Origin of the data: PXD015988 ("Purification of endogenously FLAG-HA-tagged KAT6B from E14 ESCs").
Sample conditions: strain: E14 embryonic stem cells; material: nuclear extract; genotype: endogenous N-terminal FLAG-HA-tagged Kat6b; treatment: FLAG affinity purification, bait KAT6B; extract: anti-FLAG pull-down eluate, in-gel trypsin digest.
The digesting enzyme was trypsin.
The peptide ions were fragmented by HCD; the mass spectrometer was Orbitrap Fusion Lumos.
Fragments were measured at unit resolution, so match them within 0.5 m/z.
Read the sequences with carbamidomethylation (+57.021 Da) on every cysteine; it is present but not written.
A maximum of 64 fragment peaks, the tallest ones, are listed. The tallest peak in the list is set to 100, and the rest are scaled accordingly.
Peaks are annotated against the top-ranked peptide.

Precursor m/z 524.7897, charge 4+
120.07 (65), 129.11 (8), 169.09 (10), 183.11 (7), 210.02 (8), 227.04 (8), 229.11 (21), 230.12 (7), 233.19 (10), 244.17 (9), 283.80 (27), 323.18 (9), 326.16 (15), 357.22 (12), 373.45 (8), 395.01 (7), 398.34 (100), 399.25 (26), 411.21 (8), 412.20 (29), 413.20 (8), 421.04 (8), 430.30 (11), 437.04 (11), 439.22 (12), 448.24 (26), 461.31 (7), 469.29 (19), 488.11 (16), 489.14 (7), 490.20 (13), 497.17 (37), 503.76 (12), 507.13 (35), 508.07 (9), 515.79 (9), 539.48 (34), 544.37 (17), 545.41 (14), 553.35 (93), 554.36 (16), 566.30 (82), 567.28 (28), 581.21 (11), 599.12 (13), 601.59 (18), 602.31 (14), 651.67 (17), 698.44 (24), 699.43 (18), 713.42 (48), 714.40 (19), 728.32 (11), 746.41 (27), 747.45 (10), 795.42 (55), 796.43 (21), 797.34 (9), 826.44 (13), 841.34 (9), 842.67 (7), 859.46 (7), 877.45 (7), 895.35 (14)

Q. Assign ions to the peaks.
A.
120.07 immonium F
129.11 y1-H2O
169.09 b2-H2O
398.34 y7²⁺
497.17 b9²⁺
553.35 b10²⁺ or y10²⁺
602.31 b5
698.44 y6
795.42 y7
895.35 b8

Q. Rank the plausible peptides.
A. EGMFHHGVPIPVPPLEVLK [very strong]

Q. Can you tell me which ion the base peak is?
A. The peak at m/z 398.34 is the ion y7²⁺, which here means the last 7 residues (PPLEVLK), charge 2+.

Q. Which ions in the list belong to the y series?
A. y6 and y7.

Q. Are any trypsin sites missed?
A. Missed sites: 0.

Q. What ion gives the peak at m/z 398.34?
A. For m/z 398.34, the assignment is y7²⁺: the last 7 residues (PPLEVLK), charge 2+.